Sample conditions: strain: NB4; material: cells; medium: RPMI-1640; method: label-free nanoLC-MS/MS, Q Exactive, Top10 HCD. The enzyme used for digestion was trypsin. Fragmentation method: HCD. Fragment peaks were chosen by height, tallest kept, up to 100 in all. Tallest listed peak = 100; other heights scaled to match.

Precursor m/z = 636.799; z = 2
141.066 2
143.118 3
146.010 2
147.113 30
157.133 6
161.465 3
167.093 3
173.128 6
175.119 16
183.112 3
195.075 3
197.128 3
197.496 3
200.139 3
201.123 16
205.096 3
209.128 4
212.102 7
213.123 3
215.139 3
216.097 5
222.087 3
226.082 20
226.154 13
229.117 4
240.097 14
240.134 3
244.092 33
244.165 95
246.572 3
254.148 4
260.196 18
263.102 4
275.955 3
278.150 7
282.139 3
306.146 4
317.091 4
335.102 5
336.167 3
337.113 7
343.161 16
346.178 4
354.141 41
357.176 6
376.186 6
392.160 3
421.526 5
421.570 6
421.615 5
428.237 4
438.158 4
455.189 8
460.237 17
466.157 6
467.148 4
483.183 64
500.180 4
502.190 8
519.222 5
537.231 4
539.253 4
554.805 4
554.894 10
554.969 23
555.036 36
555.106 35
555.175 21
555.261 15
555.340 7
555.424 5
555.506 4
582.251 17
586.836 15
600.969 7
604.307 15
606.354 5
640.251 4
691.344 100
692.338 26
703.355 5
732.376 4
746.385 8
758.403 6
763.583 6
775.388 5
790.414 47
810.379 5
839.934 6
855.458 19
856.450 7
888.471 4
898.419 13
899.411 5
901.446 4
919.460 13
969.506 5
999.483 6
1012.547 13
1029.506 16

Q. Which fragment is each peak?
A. y_6 = 691.344, y_2 = 244.165, b_4 = 483.183, y_7 = 790.414, b_3 = 354.141, int(NE) = 244.092, y_1 = 147.113, int(NE-H2O) = 226.082, b_5 = 582.251, int(NEV) = 343.161, int(EV-CO) = 201.123, y_5 = 604.307, b_2 = 240.097, y_8 = 919.460, y_2-H2O = 226.154, a_4 = 455.189, a_2 = 212.102, b_3-NH3 = 337.113, b_4-NH3 = 466.157, int(SSC(cam)) = 335.102, int(NE-CO) = 216.097, int(SSC(cam)-H2O) = 317.091, y_8-H2O = 901.446, y_6^2 = 346.178, int(EV) = 229.117, b_2-H2O = 222.087

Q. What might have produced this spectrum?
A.
1. (pyro)-QQNEVSSC(cam)IPK	99%

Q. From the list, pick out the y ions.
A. y1, y2, y5, y6, y7 and y8.

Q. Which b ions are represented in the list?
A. b2, b3, b4 and b5.